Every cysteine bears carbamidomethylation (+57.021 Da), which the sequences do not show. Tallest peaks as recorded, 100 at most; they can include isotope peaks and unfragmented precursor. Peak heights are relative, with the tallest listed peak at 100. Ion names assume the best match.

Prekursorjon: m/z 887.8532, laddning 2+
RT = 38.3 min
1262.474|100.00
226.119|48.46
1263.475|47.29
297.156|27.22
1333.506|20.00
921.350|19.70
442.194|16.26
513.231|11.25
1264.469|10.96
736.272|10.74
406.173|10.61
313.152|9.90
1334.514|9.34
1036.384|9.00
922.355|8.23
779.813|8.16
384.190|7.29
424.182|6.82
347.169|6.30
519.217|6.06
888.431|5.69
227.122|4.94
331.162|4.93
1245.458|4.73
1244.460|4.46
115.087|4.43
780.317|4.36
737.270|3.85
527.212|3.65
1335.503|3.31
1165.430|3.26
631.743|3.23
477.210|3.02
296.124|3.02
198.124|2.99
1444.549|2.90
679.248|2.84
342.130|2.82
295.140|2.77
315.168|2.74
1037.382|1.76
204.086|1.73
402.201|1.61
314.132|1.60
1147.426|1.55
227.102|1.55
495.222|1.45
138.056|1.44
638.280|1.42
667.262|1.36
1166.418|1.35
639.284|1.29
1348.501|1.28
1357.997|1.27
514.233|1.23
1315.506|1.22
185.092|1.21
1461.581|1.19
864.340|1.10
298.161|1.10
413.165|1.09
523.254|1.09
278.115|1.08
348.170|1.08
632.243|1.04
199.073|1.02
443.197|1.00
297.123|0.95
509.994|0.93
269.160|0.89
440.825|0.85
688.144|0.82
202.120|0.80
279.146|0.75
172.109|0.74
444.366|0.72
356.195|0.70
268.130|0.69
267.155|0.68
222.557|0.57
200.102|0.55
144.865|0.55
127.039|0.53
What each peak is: 347.169 is y3+ | 519.217 is y5+ | 679.248 is y6+ | 736.272 is y7+ | 864.340 is y8+ | 921.350 is y9+ | 1036.384 is y10+ | 1165.430 is y11+ | 1262.474 is y12+ | 631.743 is y12++ | 1333.506 is y13+ | 667.262 is y13++ | 1461.581 is y14+ | 779.813 is y15++ | 314.132 is b3+ | 442.194 is b4+ | 513.231 is b5+ | 1147.426 is y11-H2O+ | 1244.460 is y12-H2O+ | 1245.458 is y12-NH3+ | 1315.506 is y13-H2O+ | 1444.549 is y14-NH3+ | 199.073 is b2-H2O+ | 296.124 is b3-H2O+ | 424.182 is b4-H2O+ | 495.222 is b5-H2O+ | 172.109 is int QA-CO | 185.092 is int SP | 198.124 is int PQ-CO | 200.102 is int QA | 226.119 is int PQ | 227.102 is int PE | 295.140 is int SPQ-H2O | 297.156 is int PQA | 313.152 is int SPQ | 342.130 is int PED | 384.190 is int SPQA | 413.165 is int APED | 523.254 is int PQAPE | 527.212 is int PEDGQ | 638.280 is int PQAPED | 227.122 is int PQ isotope | 298.161 is int PQA isotope | 348.170 is y3+ isotope | 443.197 is b4+ isotope | 514.233 is b5+ isotope | 632.243 is y12++ isotope | 737.270 is y7+ isotope | 780.317 is y15++ isotope | 922.355 is y9+ isotope | 1037.382 is y10+ isotope | 1263.475 is y12+ isotope | 1264.469 is y12+ 2nd isotope | 1334.514 is y13+ isotope
Matches:
- [Acetyl]-SSPQAPEDGQGCGDRGD (high, 99%)
PTMs: acetylation on the N-terminus; From protein: Acyl-coenzyme A thioesterase 8 (ACOT8, O14734); Organism: Homo sapiens; Order not shown by the fragments: S1-S2, G13-D14, R15-D17

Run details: The specimen is from Homo sapiens. Experimental condition: strain: HEK293T; material: cells; method: Q Exactive, data-dependent MS/MS. Acquired with HCD fragmentation.